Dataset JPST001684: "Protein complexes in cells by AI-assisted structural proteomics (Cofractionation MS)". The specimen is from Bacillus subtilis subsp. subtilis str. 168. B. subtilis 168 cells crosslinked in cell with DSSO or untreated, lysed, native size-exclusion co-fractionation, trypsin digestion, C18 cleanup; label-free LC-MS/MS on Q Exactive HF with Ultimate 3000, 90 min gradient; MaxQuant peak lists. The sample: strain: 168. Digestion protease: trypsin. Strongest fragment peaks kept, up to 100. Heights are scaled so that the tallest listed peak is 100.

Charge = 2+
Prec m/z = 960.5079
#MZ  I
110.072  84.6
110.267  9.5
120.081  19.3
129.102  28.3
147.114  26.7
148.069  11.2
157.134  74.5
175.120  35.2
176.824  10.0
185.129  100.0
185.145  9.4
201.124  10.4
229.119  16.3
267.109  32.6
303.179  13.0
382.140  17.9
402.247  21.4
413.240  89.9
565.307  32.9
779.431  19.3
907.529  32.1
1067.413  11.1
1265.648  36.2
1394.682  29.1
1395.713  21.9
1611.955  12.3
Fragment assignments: [(175.120, "y1 +R"), (303.179, "y2 +Q"), (402.247, "y3 +V"), (565.307, "y4 +Y"), (779.431, "y6 +TL"), (907.529, "y7 +K"), (1265.648, "y10 +NED"), (1394.682, "y11 +E"), (185.129, "b2 +AL"), (413.240, "b4 +ID"), (157.134, "a2"), (201.124, "int ID-CO"), (229.119, "int ID")]
Peptide call: ALIDIENEDKTLYVQR
Match probability: 99%
Modifications: none
Formula: C84H138N22O29
Monoisotopic mass: 1919.0000 Da
Bond coverage: 10 of 15
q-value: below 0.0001
Observed mass: 1919.001 Da
Residues whose order the peaks leave open: A1-L2, I3-D4, N7-D9, T11-L12